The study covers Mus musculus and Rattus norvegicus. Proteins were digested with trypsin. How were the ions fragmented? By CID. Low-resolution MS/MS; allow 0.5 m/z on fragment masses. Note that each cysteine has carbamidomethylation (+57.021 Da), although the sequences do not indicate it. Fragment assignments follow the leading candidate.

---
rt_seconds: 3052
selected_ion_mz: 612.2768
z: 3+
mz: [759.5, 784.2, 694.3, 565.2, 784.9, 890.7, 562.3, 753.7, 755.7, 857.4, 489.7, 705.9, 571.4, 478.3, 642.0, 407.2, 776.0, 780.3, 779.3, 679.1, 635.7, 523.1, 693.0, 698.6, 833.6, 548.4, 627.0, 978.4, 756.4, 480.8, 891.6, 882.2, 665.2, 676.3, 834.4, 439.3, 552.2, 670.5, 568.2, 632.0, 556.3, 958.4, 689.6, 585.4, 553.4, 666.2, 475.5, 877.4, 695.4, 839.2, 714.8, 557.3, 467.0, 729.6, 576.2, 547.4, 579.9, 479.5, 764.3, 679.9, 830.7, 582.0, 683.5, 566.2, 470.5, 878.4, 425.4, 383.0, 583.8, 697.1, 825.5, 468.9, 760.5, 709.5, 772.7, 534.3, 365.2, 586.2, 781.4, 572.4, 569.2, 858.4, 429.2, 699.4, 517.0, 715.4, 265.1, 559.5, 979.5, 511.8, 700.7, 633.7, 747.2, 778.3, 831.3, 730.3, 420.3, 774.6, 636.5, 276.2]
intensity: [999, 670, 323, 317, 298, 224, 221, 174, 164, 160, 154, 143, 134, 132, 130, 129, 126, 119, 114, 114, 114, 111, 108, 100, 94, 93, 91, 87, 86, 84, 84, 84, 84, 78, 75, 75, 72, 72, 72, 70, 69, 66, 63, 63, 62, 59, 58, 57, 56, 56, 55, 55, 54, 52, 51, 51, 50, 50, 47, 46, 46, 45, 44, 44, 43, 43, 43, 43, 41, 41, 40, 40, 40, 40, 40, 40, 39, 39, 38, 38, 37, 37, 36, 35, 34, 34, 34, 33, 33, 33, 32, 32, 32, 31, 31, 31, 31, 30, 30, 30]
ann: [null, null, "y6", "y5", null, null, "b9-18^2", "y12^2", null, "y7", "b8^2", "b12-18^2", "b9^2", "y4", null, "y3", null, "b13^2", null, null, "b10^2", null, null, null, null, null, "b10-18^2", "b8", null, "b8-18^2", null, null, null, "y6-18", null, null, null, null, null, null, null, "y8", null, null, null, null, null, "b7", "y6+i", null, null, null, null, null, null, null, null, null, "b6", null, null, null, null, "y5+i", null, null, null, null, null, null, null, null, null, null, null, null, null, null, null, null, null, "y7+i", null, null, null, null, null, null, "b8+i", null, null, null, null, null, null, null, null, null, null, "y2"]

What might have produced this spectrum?
DRGQFCLTYESAMTR - very strong

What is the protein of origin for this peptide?
Palmitoyl thioesterase CPT1C (Cpt1c, Q8BGD5, Mus musculus), residues 577 to 591; number of other genes with the same peptide: 1.